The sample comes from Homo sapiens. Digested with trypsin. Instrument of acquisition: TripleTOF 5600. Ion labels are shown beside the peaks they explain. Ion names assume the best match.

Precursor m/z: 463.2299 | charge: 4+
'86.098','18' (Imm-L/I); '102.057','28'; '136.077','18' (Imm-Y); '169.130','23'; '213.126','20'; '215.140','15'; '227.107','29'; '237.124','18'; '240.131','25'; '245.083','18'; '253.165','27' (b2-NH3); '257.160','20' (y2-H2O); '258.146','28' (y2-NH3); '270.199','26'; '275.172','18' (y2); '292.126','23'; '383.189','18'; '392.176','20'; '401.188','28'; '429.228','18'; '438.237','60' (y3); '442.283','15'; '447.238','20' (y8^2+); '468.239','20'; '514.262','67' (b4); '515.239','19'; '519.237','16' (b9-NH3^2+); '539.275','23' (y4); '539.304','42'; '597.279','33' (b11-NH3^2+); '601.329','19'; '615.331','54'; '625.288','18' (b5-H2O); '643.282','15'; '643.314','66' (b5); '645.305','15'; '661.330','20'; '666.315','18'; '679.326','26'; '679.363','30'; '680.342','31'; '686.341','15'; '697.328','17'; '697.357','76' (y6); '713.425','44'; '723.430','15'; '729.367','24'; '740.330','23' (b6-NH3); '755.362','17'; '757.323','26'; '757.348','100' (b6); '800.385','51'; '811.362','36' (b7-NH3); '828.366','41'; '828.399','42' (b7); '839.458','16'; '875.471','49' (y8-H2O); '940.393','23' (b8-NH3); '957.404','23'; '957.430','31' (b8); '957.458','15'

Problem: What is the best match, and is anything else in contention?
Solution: LREDENAEPVGTTYQK
Reliability: 99%